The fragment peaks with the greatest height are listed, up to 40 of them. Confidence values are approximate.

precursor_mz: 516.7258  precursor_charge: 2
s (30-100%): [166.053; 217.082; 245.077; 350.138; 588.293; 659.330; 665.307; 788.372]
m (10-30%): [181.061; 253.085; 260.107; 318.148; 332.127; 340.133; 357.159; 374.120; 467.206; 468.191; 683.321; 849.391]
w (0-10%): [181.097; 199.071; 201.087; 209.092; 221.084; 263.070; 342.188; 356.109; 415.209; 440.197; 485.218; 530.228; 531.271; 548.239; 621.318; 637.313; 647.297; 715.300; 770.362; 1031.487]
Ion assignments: 588.293 -> y6; 659.330 -> y7; 788.372 -> y8; 217.082 -> a2; 245.077 -> b2; 374.120 -> b3; 318.148 -> y3; 715.300 -> b7; 531.271 -> y5; 201.087 -> int(EA); 342.188 -> int(AGGR); 770.362 -> y8-H2O; 356.109 -> b3-H2O
Possible peptides:
1) DEEAGGRPAM (prob. 0.99)
Modifications: none; Formula: C40H65N13O17S; Calculated mass: 1031.4342 Da; Error: +2.7 ppm; Share of listed intensity explained: 53%; Bonds covered: 5 of 9; Protein match: Heterogeneous nuclear ribonucleoprotein U (HNRNPU, Q00839); Observed mass: 1031.437 Da; Order not fixed by the main ion series: D1-E2, G6-R7, P8-M10

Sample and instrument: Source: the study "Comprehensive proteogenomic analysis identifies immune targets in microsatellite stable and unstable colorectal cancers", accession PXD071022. The sample derives from Homo sapiens. Conditions of this sample: material: primary tumor tissue (rectum); clinical group: rectum adenocarcinoma; extract: HLA class I peptides (W6/32 immunoprecipitation). Digestion protocol: none (no protease). The mass spectrometer was Orbitrap Ascend.